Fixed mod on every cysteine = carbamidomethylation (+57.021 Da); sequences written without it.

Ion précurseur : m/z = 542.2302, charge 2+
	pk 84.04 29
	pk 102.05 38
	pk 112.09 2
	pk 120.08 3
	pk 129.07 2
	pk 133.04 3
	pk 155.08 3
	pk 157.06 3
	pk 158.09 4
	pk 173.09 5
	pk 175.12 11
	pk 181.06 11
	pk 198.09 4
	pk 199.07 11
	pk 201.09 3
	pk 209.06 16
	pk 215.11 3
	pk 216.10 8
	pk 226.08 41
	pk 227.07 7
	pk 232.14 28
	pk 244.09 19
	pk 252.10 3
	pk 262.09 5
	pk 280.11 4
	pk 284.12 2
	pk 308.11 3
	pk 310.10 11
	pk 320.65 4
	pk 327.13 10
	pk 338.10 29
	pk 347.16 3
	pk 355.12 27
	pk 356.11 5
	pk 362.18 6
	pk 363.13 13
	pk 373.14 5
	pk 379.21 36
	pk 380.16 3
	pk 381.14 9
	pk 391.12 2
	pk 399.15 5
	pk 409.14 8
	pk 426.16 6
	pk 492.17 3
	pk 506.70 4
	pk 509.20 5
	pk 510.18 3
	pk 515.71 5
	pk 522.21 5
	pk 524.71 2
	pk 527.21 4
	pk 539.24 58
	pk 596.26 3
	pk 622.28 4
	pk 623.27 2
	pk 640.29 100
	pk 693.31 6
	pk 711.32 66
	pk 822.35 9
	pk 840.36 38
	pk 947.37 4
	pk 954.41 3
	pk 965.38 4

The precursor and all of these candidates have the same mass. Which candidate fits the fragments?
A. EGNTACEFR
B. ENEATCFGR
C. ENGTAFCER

It's B: ENEATCFGR. Ion matches (b and y): 2 for A, 11 for B and 4 for C.

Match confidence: 0.99
What each peak is:
- 640.29: y_5
- 711.32: y_6
- 539.24: y_4
- 226.08: b_2-H2O
- 840.36: y_7
- 102.05: a_1
- 379.21: y_3
- 84.04: imm. E-H2O
- 232.14: y_2
- 355.12: b_3-H2O
- 244.09: b_2
- 175.12: y_1
- 822.35: y_7-H2O
- 216.10: a_2
- 227.07: b_2-NH3
- 362.18: y_3-NH3
- 426.16: b_4-H2O
- 693.31: y_6-H2O
- 522.21: y_4-NH3
- 356.11: b_3-NH3
- 173.09: int. AT
- 373.14: b_3
- 262.09: int. TC
- 280.11: int. CF-CO
- 527.21: b_5-H2O
- 622.28: y_5-H2O
- 158.09: y_1-NH3
- 320.65: y_5^2
- 133.04: imm. C(cam)
- 201.09: int. EA
- 954.41: y_8
- 215.11: y_2-NH3
- 155.08: int. AT-H2O
- 347.16: y_6-H2O^2
- 308.11: int. CF
- 120.08: imm. F
- 623.27: y_5-NH3
- 112.09: imm. R-NH3